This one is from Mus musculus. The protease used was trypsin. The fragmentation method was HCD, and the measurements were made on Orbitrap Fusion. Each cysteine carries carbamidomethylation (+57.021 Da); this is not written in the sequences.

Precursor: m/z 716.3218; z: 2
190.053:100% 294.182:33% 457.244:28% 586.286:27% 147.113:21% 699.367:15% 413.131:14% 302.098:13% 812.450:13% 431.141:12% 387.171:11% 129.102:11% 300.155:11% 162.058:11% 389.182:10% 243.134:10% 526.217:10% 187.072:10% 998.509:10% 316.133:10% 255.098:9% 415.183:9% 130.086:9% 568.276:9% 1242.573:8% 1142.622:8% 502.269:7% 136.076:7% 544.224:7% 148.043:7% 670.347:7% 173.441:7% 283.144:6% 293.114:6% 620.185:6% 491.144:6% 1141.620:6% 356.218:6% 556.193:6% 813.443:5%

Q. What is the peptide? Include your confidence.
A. {"(+42.01)-M(+15.99)EDGELIEYFK": "99%"}

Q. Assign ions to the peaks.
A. 129.102 -> y1-18, 130.086 -> y1-17, 136.076 -> imm. Y, 147.113 -> y1, 162.058 -> a1, 187.072 -> internal GE, 190.053 -> b1, 243.134 -> internal EL, 255.098 -> b2-64, 293.114 -> internal EY, 294.182 -> y2, 300.155 -> internal GEL, 302.098 -> internal EDG, 356.218 -> internal ELI, 415.183 -> internal DGEL, 431.141 -> internal EDGE, 457.244 -> y3, 491.144 -> b4, 568.276 -> y4-18, 586.286 -> y4, 620.185 -> b5, 699.367 -> y5, 812.450 -> y6, 998.509 -> y8, 1242.573 -> y10